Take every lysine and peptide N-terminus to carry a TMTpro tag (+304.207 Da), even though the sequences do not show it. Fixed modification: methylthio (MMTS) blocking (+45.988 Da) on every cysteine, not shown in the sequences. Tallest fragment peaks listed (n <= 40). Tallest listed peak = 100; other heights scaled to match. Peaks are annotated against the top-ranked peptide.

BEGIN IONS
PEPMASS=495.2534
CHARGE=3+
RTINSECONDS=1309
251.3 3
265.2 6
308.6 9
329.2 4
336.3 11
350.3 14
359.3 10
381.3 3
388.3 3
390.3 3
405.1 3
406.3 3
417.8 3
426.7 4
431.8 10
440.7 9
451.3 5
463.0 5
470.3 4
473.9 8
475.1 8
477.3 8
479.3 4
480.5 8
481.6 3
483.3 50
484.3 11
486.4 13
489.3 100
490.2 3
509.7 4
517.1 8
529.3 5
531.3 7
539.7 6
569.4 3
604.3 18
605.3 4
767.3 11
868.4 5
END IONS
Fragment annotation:
329.2: y3
604.3: y6
767.3: y7
868.4: y8
529.3: b2
265.2: b2 2+
308.6: b3 2+
359.3: b4 2+
440.7: b5 2+
350.3: b4-H2O 2+
431.8: b5-H2O 2+
489.3: parent-H2O 3+
605.3: y6 iso1
Call: SHSTYSSTPGR
Confidence in the match: 0.99
Modifications: only the fixed ones | Formula: C56[13C]7H99N17[15N]2O22 | Calculated monoisotopic mass: 1482.7388 Da | Mass error: -0.3 ppm | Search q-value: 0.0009 | Taxon: Homo sapiens

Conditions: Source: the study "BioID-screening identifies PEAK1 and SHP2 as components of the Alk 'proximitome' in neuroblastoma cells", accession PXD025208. The sample was prepared from Homo sapiens. Experimental condition: strain: neuroblastoma cell line expressing inducible ALK-BirA*; material: cells; extract: streptavidin pull-down of biotinylated proteins. The proteins had been digested by trypsin. The measurements used Orbitrap Fusion Lumos as the mass spectrometer and CID for fragmentation. MS2 resolution: low (0.5 m/z tolerance).